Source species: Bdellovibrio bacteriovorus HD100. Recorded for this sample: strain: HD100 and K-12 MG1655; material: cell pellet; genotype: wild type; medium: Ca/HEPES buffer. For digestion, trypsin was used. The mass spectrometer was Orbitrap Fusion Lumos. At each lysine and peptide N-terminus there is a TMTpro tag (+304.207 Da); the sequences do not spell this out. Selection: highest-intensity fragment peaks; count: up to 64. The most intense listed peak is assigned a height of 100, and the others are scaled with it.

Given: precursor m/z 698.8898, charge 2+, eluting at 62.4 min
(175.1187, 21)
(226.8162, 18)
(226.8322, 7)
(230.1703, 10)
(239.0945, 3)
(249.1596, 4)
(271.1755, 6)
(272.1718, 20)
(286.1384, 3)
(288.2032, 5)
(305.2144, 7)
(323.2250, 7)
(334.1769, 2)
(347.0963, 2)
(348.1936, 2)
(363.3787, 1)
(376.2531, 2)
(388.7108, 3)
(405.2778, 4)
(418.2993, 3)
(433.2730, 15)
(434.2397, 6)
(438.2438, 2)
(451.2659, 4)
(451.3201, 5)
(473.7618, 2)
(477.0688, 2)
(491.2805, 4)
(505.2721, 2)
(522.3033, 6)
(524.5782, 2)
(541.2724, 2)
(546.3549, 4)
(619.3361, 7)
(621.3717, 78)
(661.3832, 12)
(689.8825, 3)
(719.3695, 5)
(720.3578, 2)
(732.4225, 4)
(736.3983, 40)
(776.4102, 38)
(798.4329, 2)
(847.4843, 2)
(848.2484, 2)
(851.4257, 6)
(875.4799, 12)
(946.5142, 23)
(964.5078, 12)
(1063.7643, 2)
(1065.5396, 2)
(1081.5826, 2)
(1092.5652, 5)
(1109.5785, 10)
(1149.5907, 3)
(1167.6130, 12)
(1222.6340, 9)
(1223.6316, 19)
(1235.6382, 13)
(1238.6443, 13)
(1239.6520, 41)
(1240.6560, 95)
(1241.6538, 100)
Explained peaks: 621.3717 -> y5 | 736.3983 -> y6 | 776.4102 -> b4 | 946.5142 -> b6 | 175.1187 -> y1 | 433.2730 -> b1 | 875.4799 -> b5 | 661.3832 -> b3 | 964.5078 -> y8 | 1109.5785 -> b7 | 305.2144 -> whole tag | 851.4257 -> y7 | 434.2397 -> y3-NH3 | 522.3033 -> y4 | 271.1755 -> y2-NH3 | 719.3695 -> y6-NH3 | 288.2032 -> y2 | 405.2778 -> a1 | 451.2659 -> y3 | 546.3549 -> b2 | 689.8825 -> p-H2O 2+ | 286.1384 -> internal DVA | 1081.5826 -> a7 | 334.1769 -> internal VAY | 847.4843 -> a5 | 505.2721 -> y4-NH3 | 348.1936 -> internal AYI
Match: QLDDVAYIR 0.99
Theoretical neutral mass: 1395.7683 Da
Precursor mass error: -2.3 ppm
Matched intensity: 44%
Bond coverage: 8 of 8
Protein: Transcriptional repressor NrdR (nrdR, Q6MNX8)
Protein positions: 117-125
Precursor neutral mass: 1395.765 Da
Order not shown by the fragments: none